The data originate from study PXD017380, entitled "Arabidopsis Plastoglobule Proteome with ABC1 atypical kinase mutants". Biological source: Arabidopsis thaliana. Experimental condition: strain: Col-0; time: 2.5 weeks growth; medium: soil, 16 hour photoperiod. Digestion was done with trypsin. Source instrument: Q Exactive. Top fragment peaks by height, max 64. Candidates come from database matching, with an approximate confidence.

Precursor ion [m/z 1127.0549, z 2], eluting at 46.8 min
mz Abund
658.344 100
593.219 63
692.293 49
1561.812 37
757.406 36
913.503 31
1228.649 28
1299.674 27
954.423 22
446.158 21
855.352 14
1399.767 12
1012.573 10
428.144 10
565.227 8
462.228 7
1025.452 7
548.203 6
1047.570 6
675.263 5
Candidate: [Formyl]-TSDNFVYVASEVGVVPVDEAK, 75%; else TS[Formyl]DNFVYVASEVGVVPVDEAK, 10%
Precursor neutral mass: 2252.095 Da
What each peak is under the best match: 428.144 is b4-H2O; 446.158 is b4; 462.228 is y4; 565.227 is a5; 593.219 is b5; 658.344 is y6; 675.263 is b6-NH3; 692.293 is b6; 757.406 is y7; 855.352 is b7; 913.503 is y9; 954.423 is b8; 1012.573 is y10; 1025.452 is b9; 1228.649 is y12; 1299.674 is y13; 1561.812 is y15